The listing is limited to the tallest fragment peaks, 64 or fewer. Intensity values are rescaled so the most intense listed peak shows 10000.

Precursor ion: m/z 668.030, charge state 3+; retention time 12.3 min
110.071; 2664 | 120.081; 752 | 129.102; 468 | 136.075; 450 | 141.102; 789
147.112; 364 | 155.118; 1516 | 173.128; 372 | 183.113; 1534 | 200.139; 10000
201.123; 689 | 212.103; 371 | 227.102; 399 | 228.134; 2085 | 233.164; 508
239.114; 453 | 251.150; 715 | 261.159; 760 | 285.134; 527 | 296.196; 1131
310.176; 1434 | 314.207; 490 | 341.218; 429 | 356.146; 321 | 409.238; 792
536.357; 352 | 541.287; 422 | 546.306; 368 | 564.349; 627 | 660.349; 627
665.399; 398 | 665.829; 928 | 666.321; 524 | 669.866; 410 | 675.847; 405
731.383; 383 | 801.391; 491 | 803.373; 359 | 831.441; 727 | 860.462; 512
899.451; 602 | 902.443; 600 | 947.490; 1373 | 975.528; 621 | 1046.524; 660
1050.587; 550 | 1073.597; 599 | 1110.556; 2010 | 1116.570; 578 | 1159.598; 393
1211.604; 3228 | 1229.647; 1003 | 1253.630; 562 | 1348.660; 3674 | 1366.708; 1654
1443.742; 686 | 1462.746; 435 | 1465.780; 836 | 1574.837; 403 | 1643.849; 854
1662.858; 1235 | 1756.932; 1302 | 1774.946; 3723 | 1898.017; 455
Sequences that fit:
* NILSILHTYSSLNHVYK | confident, 99%
PTMs: none
Chemical formula: C92H144N24O26
Monoisotopic mass: 2001.0684 Da
Share of listed intensity explained: 71%
Measured neutral mass: 2001.068 Da
Residues the ladder does not order: N1-I2
Annotation: 147.112 y1, 310.176 y2, 409.238 y3, 546.306 y4, 660.349 y5, 860.462 y7, 947.490 y8, 1110.556 y9, 1211.604 y10, 1348.660 y11, 731.383 y12^2, 1574.837 y13, 831.441 y14^2, 1774.946 y15, 228.134 b2, 341.218 b3, 1229.647 b11, 129.102 y1-H2O, 665.829 y11-H2O^2, 666.321 y11-NH3^2, 1443.742 y12-H2O, 1643.849 y14-H2O, 1756.932 y15-H2O, 200.139 a2, 173.128 LS-CO internal, 183.113 LS-H2O internal, 201.123 LS internal, 239.114 HT internal, 251.150 LH internal, 296.196 ILS-H2O internal, 314.207 ILS internal, 110.071 H immonium, 136.075 Y immonium

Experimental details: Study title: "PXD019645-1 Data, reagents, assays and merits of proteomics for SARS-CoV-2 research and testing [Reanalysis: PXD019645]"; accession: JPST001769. Proteins were subjected to digestion with trypsin. Mass spectrometer used: Orbitrap Fusion Lumos.